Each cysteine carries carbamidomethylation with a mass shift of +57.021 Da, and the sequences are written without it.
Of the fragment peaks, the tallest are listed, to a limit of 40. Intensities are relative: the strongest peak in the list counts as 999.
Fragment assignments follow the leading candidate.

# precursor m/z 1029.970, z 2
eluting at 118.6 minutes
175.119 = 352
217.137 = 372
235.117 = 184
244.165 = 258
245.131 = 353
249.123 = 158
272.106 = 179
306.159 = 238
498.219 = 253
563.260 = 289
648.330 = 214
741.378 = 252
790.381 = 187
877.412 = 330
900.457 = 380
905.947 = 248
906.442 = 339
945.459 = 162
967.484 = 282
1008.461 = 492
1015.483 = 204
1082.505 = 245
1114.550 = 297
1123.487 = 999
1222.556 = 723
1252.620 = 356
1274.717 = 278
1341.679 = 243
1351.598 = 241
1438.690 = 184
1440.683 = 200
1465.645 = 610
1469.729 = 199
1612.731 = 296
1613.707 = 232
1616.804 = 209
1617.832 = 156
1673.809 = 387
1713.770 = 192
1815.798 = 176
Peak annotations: y1 = 175.12, y2 = 306.16, y4 = 563.26, y6 = 790.38, y7 = 877.41, y8 = 1008.46, y9 = 1123.49, y10 = 1222.56, y11 = 1351.60, y12 = 1465.65, y14 = 1713.77, b2 = 245.13, a2 = 217.14, internal TF = 249.12
Proposed peptide: MLTTFNEVDMSNIQEMR (0.99)
Mods: none
Chemical formula: C85H139N23O30S3
Theoretical neutral mass: 2057.9220 Da
Neutral mass: 2057.925 Da
Order not fixed by the main ion series: M1-L2, T4-F5, N12-I13, Q14-E15

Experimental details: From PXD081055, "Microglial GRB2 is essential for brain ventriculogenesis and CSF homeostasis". Taxonomy: Mus musculus. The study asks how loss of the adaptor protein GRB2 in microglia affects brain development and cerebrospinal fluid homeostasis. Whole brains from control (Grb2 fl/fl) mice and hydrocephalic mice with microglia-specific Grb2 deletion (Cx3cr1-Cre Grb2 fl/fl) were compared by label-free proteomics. Sample details: material: whole brain; genotype: microglia-specific Grb2 knockout (Cx3cr1-Cre Grb2 fl/fl); health: hydrocephalus. Digested with trypsin. Fragmentation was carried out by HCD, with Q Exactive Plus as the instrument.